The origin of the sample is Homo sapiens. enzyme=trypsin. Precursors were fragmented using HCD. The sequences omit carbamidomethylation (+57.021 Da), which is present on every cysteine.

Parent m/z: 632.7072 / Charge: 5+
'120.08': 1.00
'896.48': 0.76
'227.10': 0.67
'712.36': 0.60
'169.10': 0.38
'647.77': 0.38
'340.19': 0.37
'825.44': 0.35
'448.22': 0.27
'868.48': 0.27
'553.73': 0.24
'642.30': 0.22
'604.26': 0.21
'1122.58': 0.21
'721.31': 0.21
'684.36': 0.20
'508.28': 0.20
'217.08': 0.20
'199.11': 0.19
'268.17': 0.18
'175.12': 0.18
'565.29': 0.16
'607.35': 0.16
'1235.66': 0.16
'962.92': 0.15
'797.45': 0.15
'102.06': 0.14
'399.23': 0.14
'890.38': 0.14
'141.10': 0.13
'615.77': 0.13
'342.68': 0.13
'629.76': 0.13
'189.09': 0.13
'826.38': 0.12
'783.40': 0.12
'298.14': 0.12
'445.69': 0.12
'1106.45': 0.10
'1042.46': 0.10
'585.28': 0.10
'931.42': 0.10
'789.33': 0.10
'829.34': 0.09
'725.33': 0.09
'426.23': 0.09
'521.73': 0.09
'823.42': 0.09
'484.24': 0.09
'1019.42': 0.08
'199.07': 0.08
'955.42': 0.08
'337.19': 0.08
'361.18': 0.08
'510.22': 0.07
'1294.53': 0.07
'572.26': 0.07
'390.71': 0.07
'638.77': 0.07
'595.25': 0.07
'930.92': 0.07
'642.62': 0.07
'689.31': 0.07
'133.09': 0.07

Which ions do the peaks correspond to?
mz,ion
175.12,y1 +R
361.18,y3 +AD
448.22,y4 +S
585.28,y5 +H
642.30,y6 +G
789.33,y7 +M[+15.9949]
890.38,y8 +T
445.69,y8(2+)
1019.42,y9 +E
510.22,y9(2+)
1106.45,y10 +S
553.73,y10(2+)
604.26,y11(2+) +T
1294.53,y12 +S
647.77,y12(2+)
721.31,y13(2+) +F
829.34,y15(2+) +SE
962.92,y18(2+) +PAV
565.29,b4
712.36,b5 +F
825.44,b6 +L
896.48,b7 +A
1122.58,b9 +PE
1235.66,b10 +L
725.33,y7-CH4SO
826.38,y8-CH4SO
955.42,y9-CH4SO
1042.46,y10-CH4SO
521.73,y10-CH4SO(2+)
572.26,y11-CH4SO(2+)
595.25,y11-H2O(2+)
615.77,y12-CH4SO(2+)
638.77,y12-H2O(2+)
689.31,y13-CH4SO(2+)
930.92,y18-CH4SO(2+)
684.36,a5
797.45,a6
868.48,a7
141.10,internal-AP-CO
169.10,internal-AP
189.09,internal-ST
199.07,internal-SE-H2O
199.11,internal-PE-CO
217.08,internal-SE
227.10,internal-PE
268.17,internal-PAV
298.14,internal-APE
340.19,internal-PEL
484.24,internal-PAVSE
508.28,internal-PELPA
607.35,internal-PELPAV
102.06,imm E
120.08,imm F
931.42,y18-CH4SO(2+) isotope

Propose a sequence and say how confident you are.
FRFNFLAPELPAVSEFSTSETM[+15.9949]GHSADR (confidence 0.99)

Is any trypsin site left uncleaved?
Cleavage did not occur after R2; the total is 1.

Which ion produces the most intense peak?
Ion: imm F. m/z: 120.08. Corresponds to the immonium ion of phenylalanine.

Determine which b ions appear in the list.
b4, b5, b6, b7, b9 and b10.